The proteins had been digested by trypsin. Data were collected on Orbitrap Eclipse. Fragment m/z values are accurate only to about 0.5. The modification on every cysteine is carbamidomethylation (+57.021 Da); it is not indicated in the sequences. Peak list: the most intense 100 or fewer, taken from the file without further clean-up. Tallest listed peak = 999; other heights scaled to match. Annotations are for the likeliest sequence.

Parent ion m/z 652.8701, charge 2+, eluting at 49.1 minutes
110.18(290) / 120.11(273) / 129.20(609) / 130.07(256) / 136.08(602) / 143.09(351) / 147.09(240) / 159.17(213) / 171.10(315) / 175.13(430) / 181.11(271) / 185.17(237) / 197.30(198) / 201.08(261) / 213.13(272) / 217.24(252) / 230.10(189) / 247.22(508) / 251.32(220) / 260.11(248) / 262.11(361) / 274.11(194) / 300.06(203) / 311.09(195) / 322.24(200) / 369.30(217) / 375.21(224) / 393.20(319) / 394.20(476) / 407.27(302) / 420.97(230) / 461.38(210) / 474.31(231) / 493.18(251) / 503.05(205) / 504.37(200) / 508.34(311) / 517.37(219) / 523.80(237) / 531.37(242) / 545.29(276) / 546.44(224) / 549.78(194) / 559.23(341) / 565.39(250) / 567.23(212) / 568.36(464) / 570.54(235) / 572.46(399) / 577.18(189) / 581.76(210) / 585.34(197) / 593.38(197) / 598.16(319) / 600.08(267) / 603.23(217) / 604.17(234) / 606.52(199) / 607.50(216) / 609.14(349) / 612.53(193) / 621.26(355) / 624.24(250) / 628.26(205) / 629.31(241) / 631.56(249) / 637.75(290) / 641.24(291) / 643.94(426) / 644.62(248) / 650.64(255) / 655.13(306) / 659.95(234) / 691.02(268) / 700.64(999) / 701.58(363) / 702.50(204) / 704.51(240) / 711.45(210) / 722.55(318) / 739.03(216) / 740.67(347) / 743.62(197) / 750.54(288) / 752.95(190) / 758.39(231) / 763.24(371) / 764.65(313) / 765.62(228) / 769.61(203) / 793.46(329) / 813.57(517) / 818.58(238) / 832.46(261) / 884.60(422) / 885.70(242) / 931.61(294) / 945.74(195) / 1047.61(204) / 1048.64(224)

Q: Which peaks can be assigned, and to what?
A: immonium Y at 136.08, a(2) at 143.09, b(2) at 171.10, y(1) at 175.13, y(2) at 274.11, y(7) 2+ at 407.27, b(5)-H2O at 474.31, y(5) at 629.31, precursor-H2O 2+ at 643.94, y(6) at 700.64, y(6) 13C at 701.58, y(7) at 813.57, y(8) at 884.60, y(8) 13C at 885.70, y(9) at 1047.61

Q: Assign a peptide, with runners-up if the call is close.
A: {"VASYALAQQVVR": "99%"}

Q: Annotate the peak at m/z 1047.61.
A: For m/z 1047.61, the assignment is y(9): the last 9 residues (YALAQQVVR), charge 1+.

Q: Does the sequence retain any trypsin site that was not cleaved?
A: There are none.

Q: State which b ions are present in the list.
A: b2.

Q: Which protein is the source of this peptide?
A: Uncharacterized protein (TGME49_205615, S8F5J7), residues 2939 to 2950.